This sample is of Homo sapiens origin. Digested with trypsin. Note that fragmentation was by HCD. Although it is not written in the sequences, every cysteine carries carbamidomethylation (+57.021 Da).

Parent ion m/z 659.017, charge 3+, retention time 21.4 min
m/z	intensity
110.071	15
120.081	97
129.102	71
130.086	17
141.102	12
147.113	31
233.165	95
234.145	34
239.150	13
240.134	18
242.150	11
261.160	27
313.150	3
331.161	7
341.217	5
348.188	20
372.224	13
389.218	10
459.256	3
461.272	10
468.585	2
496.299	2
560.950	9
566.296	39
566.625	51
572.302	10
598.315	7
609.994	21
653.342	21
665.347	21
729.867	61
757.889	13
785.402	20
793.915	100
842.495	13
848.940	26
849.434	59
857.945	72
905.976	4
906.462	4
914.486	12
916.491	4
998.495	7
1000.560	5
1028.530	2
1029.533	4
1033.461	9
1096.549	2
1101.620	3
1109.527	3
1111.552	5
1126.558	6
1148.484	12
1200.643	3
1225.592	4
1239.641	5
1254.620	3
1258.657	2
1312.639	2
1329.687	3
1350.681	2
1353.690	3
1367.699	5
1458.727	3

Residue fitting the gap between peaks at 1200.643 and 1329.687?
The residue matching the gap of 129.044 is glutamate (E), residue mass 129.043.

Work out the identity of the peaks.
793.92: y13++
120.08: imm F
233.17: a2
857.95: y14++
129.10: y1-H2O
729.87: y12++
849.43: y14-NH3++
234.15: y2
147.11: y1
261.16: b2
848.94: y14-H2O++
665.35: y11++
653.34: p-NH3+++
609.99: y15+++
348.19: y3
785.40: y13-NH3++
130.09: y1-NH3
757.89: b12++
914.49: y15++
242.15: LQ internal
572.30: y5-NH3
389.22: b3
461.27: y4
331.16: y3-NH3
906.46: b15-NH3++
916.49: y8
1458.73: y12
1200.64: y10
1329.69: y11
1258.66: b10

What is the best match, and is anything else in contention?
* FLQKEEQRAQQQLNSK, firm